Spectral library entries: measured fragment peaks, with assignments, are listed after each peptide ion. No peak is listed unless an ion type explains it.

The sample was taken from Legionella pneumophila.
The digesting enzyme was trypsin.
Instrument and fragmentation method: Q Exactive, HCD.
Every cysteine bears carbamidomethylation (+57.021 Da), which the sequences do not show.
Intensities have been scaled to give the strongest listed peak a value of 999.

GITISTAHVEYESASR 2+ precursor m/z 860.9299
110.072; 74 <H immonium>
143.118; 254 <a2>
171.113; 237 <b2>
175.119; 281 <y1>
187.144; 154 <int(IT-28)>
201.123; 55 <int(IS)>
215.139; 96 <int(IT)>
254.150; 419 <b3-18>
262.151; 56 <y2>
272.160; 736 <b3>
302.171; 68 <int(TIS)>
357.249; 65 <a4>
367.234; 241 <b4-18>
385.244; 85 <b4>
420.220; 258 <y4>
472.277; 62 <b5>
539.251; 219 <y9^2+>
549.262; 127 <y5>
574.770; 64 <y10^2+>
625.294; 132 <y11^2+>
626.351; 74 <b7-18>
668.810; 351 <y12^2+>
712.326; 304 <y6>
725.352; 226 <y13^2+>
753.426; 96 <a8>
775.876; 451 <y14^2+>
781.420; 208 <b8>
841.369; 570 <y7>
851.924; 184 <prec-18^2+>
880.488; 150 <b9>
940.437; 612 <y8>
1009.532; 78 <b10>
1077.496; 999 <y9>
1148.533; 496 <y10>
1249.580; 389 <y11>
1336.613; 876 <y12>
1449.696; 117 <y13>
1550.743; 78 <y14>
Conf.: 0.99

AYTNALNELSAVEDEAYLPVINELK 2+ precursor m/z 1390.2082
136.076; 37 <Y immonium>
207.113; 29 <a2>
216.098; 33 <int(TN)>
228.134; 27 <int(LN)>
235.108; 37 <b2>
244.093; 45 <int(NE)>
260.197; 58 <y2>
287.135; 42 <int(TNA)>
299.171; 35 <int(NAL)>
310.212; 32 <int(LPV)>
357.177; 114 <int(LNE)>
371.229; 42 <y3-18>
389.239; 28 <y3>
424.255; 33 <int(PVIN)>
428.214; 25 <int(ALNE)>
450.199; 45 <b4>
470.261; 27 <int(LNEL)>
486.255; 26 <y4-17>
503.225; 35 <b5-18>
503.282; 206 <y4>
504.209; 53 <b5-17>
521.236; 145 <b5>
553.298; 86 <int(PVINE)>
606.325; 27 <a6>
616.309; 41 <b6-18>
616.367; 168 <y5>
617.292; 52 <b6-17>
634.320; 67 <b6>
666.383; 71 <int(PVINEL)>
715.434; 26 <y6>
731.335; 39 <b7-17>
795.460; 41 <y7-17>
812.488; 999 <y7>
859.393; 26 <b8-18>
860.378; 77 <b8-17>
877.405; 105 <b8>
925.572; 235 <y8>
973.463; 60 <b9-17>
990.490; 49 <b9>
1088.635; 110 <y9>
1159.673; 70 <y10>
1288.715; 46 <y11>
1403.741; 71 <y12>
1532.784; 126 <y13>
1631.854; 79 <y14>
1702.889; 61 <y15>
1789.922; 97 <y16>
1903.007; 40 <y17>
Conf.: 0.99

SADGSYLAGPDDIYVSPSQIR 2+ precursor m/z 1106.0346
101.071; 64 <Q immonium>
136.076; 239 <Y immonium>
175.119; 137 <y1>
185.129; 75 <int(LA)>
216.098; 70 <int(SQ)>
277.154; 85 <int(YL)>
288.203; 69 <y2>
290.113; 79 <int(GSY-18)>
308.124; 63 <int(GSY)>
400.146; 136 <b5-18>
418.156; 60 <b5>
563.210; 245 <b6-18>
581.220; 106 <b6>
600.346; 515 <y5>
676.294; 196 <b7-18>
687.378; 965 <y6>
694.305; 96 <b7>
747.331; 136 <b8-18>
765.343; 63 <b8>
769.425; 114 <y7-17>
786.447; 263 <y7>
804.353; 60 <b9-18>
949.510; 392 <y8>
1062.594; 176 <y9>
1177.622; 134 <y10>
1389.701; 439 <y12>
1446.722; 999 <y13>
1517.760; 567 <y14>
1630.843; 170 <y15>
Conf.: 0.99

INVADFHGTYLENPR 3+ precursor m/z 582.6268
110.072; 327 <H immonium>
120.081; 123 <F immonium>
136.076; 60 <Y immonium>
175.119; 51 <y1>
186.124; 189 <int(NV-28)>
195.088; 55 <int(HG)>
200.140; 96 <a2>
211.108; 203 <b2-17>
214.119; 124 <int(NV)>
228.135; 783 <b2>
255.145; 92 <y2-17>
257.140; 49 <int(FH-28)>
272.172; 140 <y2>
285.135; 141 <int(FH)>
327.203; 65 <b3>
386.215; 184 <y3>
400.161; 63 <int(DFH)>
400.183; 52 <int(NVAD)>
443.204; 74 <int(FHGT)>
471.200; 51 <int(ADFH)>
515.258; 168 <y4>
534.766; 72 <y9-18^2+>
543.771; 349 <y9^2+>
617.305; 135 <y10^2+>
628.342; 168 <y5>
674.819; 122 <y11^2+>
701.331; 52 <y12-18^2+>
710.338; 322 <y12^2+>
759.872; 226 <y13^2+>
791.406; 176 <y6>
808.380; 145 <y14-17^2+>
816.893; 214 <y14^2+>
892.454; 218 <y7>
931.465; 51 <y8-18>
949.475; 999 <y8>
1086.535; 257 <y9>
1348.629; 54 <y11>
Conf.: 0.99